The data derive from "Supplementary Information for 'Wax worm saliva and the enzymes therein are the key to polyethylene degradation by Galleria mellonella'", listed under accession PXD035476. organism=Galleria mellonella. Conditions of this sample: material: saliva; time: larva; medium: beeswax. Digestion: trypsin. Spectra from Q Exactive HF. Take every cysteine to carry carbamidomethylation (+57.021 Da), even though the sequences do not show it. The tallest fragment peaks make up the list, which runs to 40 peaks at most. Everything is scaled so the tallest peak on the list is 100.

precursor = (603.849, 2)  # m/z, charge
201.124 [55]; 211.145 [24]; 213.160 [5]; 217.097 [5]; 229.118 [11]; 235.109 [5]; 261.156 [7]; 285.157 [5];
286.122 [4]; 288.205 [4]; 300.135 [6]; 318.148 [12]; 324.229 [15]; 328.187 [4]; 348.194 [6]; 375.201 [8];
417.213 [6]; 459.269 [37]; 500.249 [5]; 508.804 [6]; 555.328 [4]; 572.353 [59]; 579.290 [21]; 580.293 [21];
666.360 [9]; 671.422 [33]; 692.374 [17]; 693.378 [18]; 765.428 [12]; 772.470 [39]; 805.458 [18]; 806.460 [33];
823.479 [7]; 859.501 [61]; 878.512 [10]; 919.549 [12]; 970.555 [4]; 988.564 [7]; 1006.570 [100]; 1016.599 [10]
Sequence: TVFSTVIGNIR
Assignment confidence: firm
PTMs: none; Elemental formula: C54H91N15O16; Monoisotopic mass: 1205.6768 Da; Bonds covered: 7 of 10; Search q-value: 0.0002; Protein match: Juvenile hormone-binding protein-like (LOC113509632, A0A6J1W7P3); Position in protein: 209-219; Species: Galleria mellonella; Neutral mass: 1205.683 Da; Residues the ladder does not order: T1-V2, G8-N9, I10-R11
Peak assignments: 201.124: b2, 213.160: int. VI, 217.097: int. FS-H2O, 235.109: int. FS, 285.157: int. IGN, 288.205: y2, 348.194: b3, 417.213: b4-H2O, 459.269: y4, 555.328: y5-NH3, 572.353: y5, 671.422: y6, 772.470: y7, 859.501: y8, 988.564: y9-H2O, 1006.570: y9
Probable second peptide in the scan: GMPILLGFNNK (2+, m/z 602.33): 261.156: y2, 286.122: b3, 375.201: y3, 579.290: y5, 692.374: y6, 805.458: y7